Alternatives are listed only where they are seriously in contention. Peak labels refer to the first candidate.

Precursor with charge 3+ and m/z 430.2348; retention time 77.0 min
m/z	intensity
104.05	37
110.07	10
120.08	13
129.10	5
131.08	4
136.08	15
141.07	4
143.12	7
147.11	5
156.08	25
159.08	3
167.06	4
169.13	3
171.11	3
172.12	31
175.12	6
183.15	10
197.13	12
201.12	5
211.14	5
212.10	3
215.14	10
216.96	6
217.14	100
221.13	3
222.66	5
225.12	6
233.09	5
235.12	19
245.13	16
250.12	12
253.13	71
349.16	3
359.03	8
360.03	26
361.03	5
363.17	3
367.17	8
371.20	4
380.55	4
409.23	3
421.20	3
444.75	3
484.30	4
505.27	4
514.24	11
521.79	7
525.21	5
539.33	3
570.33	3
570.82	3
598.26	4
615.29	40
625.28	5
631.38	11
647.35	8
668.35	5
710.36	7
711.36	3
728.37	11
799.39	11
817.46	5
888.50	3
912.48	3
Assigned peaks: 110.07 is imm H | 129.10 is y1-H2O+ | 136.08 is imm Y | 147.11 is y1+ | 215.14 is a2+ | 225.12 is b2-H2O+ | 371.20 is y3+ | 409.23 is y7++ | 444.75 is y8++ | 484.30 is y4+ | 647.35 is y5+ | 817.46 is y7+ | 888.50 is y8+
Proposed sequence: ELGTAGLYLHSK [0.90]
Matched intensity: 12%
Backbone bonds with an ion: 6 of 11
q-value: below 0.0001
Source protein: Isoform 3 of Microtubule-associated protein 4 (MAP4, P27816-3)
Position in protein: 412-423
Neutral mass: 1287.683 Da

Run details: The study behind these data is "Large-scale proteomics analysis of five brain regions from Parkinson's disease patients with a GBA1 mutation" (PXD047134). This one is from Homo sapiens. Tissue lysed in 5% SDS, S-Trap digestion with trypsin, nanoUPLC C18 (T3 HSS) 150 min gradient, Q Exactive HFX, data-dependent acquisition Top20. Recorded for this sample: material: brain tissue; clinical group: idiopathic Parkinson's disease. Digest: trypsin. Fragmentation was done with HCD.